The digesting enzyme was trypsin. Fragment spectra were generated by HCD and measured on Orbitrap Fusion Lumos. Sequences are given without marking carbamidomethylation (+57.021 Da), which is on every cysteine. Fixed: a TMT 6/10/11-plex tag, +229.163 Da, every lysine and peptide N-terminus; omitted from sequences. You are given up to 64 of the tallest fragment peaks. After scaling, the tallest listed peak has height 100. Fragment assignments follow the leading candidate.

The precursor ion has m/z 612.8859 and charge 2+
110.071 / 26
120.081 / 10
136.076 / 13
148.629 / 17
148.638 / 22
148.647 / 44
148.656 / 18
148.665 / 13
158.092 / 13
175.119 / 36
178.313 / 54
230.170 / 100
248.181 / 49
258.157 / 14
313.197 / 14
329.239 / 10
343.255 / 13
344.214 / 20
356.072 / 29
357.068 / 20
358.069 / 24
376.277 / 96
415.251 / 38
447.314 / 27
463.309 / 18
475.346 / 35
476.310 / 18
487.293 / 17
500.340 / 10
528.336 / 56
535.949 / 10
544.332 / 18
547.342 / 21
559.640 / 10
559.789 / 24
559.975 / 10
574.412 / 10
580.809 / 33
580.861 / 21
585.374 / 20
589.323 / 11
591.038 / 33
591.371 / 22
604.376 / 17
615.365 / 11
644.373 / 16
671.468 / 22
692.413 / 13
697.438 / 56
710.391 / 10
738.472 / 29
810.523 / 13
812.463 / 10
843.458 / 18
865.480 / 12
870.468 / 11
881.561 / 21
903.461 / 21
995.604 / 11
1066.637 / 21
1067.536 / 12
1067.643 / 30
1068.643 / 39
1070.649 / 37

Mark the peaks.
158.092 y1-NH3, 175.119 y1, 230.170 whole tag, 344.214 b1, 415.251 b2, 500.340 a3, 528.336 b3, 604.376 p-NH3^2, 697.438 y7, 738.472 b5, 810.523 y8, 881.561 y9

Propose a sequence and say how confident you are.
- NAIPILAAGR - 0.98